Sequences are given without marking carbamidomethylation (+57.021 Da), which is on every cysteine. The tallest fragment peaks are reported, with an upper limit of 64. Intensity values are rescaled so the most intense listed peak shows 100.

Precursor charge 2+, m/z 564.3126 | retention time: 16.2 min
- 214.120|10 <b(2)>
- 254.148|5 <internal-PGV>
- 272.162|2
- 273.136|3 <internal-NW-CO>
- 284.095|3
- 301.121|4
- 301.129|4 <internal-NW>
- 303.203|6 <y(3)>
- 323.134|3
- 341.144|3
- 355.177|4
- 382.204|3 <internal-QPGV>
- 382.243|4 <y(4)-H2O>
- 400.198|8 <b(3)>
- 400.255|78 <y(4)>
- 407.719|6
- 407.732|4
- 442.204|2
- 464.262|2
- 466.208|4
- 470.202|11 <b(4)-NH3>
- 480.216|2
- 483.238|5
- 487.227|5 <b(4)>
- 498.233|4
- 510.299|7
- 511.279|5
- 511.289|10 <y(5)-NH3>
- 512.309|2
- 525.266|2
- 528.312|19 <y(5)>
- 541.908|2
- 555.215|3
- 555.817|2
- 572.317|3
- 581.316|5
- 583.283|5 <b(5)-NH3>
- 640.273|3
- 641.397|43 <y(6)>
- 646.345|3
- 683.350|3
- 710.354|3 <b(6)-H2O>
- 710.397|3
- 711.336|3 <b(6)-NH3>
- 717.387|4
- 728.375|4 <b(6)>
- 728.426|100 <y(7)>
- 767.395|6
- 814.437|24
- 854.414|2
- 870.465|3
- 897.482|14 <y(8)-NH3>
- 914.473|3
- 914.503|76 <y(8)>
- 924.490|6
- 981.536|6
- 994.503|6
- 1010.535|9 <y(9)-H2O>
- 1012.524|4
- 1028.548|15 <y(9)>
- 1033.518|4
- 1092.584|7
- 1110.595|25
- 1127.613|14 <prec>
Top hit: VNWSLQPGVK, probability 0.99
Mods: none | Share of listed intensity explained: 70% | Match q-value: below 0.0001 | Source protein: Serine/threonine protein kinase (Amuc_0196, B2UM91) | Measured neutral mass: 1126.611 Da | Order not fixed by the main ion series: G8-K10

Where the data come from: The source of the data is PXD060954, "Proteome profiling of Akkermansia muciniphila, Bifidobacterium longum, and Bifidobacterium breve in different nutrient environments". Taxon: Akkermansia muciniphila ATCC BAA-835. Experimental condition: strain: ATCC BAA-835; treatment: monoculture; medium: BHI base medium; material: cell pellet; time: 24 h. Protease: trypsin. The mass spectrometer was timsTOF Pro.